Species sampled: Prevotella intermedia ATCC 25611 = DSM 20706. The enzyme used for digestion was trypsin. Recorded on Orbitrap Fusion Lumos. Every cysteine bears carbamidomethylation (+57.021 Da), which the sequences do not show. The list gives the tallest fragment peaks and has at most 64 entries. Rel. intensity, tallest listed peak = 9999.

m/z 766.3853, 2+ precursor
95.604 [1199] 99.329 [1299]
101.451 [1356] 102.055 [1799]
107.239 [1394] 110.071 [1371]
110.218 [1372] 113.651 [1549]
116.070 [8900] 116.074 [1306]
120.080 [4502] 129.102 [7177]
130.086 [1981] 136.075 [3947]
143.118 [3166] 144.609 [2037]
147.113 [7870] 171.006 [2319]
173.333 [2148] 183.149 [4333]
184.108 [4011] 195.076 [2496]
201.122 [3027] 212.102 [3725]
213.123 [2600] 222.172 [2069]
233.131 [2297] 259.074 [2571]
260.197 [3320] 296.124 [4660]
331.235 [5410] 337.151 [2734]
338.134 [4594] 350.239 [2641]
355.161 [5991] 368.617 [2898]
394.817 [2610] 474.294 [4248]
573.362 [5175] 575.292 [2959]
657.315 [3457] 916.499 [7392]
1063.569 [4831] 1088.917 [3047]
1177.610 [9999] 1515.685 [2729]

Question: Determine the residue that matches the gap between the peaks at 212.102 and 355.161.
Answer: The match is glutamate (E) with methylation: gap 143.059, residue mass 143.058.

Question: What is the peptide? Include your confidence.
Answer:
#1 NPE(me)NFDEVVE(me)ALK, probability 0.90

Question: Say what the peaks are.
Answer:
  102.055 imm. E
  120.080 imm. F
  129.102 y(1)-H2O
  130.086 y(1)-NH3
  147.113 y(1)
  184.108 a(2)
  195.076 b(2)-NH3
  212.102 b(2)
  260.197 y(2)
  331.235 y(3)
  337.151 b(3)-H2O
  338.134 b(3)-NH3
  355.161 b(3)
  474.294 y(4)
  573.362 y(5)
  916.499 y(8)
  1063.569 y(9)
  1177.610 y(10)

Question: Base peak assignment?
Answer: Ion y(10) is the peak at m/z 1177.610: the last 10 residues (NFDEVVEALK), charge 1+.

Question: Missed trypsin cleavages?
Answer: No, none.

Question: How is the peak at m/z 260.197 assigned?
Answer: The peak at m/z 260.197 is y(2): the last 2 residues (LK), charge 1+.